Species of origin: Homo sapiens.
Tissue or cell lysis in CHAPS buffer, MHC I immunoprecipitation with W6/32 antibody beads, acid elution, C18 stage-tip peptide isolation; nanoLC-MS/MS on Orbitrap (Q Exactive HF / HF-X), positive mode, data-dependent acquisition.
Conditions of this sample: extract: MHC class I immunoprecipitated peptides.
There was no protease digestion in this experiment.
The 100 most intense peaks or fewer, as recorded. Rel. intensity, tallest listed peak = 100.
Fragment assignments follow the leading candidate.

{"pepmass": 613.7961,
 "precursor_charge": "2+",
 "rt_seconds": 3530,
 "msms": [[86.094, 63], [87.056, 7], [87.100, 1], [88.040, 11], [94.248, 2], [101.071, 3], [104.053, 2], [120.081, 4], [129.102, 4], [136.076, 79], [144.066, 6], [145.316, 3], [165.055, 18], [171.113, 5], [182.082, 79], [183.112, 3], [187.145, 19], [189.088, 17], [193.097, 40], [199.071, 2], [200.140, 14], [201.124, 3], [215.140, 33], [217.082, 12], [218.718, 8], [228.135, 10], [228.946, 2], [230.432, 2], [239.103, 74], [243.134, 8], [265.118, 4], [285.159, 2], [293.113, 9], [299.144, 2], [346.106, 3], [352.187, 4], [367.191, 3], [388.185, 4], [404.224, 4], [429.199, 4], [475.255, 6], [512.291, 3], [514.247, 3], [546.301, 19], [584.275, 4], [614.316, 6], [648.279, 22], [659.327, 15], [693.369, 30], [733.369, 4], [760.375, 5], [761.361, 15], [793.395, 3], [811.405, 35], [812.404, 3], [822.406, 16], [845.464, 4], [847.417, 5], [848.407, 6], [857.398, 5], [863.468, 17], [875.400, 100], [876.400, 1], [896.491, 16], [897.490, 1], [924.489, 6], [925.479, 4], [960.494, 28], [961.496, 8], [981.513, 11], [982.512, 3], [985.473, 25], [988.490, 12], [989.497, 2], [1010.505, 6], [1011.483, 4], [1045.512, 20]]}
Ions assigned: 875.400 -> b7 | 182.082 -> y1 | 136.076 -> immonium Y | 239.103 -> y2 | 86.094 -> immonium L/I | 811.405 -> b7-CH4SO | 960.494 -> a8 | 648.279 -> b5 | 1045.512 -> b9 | 863.468 -> y7 | 189.088 -> a2 | 761.361 -> b6 | 200.140 -> int(LN-CO) | 988.490 -> b8 | 217.082 -> b2 | 88.040 -> a1 | 981.513 -> b9-CH4SO | 228.135 -> int(LN) | 961.496 -> a8 13C | 87.056 -> immonium N | 1010.505 -> y8 | 924.489 -> b8-CH4SO | 171.113 -> int(IG) | 857.398 -> b7-H2O | 352.187 -> y3 | 429.199 -> b7-H2O^2+ | 733.369 -> a6 | 584.275 -> b5-CH4SO | 982.512 -> b9-CH4SO 13C | 101.071 -> immonium Q | 812.404 -> b7-CH4SO 13C | 514.247 -> b9-H2O^2+ | 512.291 -> int(QRLN) | 346.106 -> b3-H2O | 104.053 -> immonium M | 989.497 -> b8 13C | 199.071 -> b2-H2O | 876.400 -> b7 13C
Sequence: DTM(ox)QRLNIGY (confidence 0.99)
Modifications: oxidation on M3
Precursor mass error: +1.2 ppm
Bond coverage: 7 of 9
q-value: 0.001
Source protein: Dual specificity protein phosphatase 10 (DUSP10, Q9Y6W6)
Organism: Homo sapiens
Neutral mass: 1225.578 Da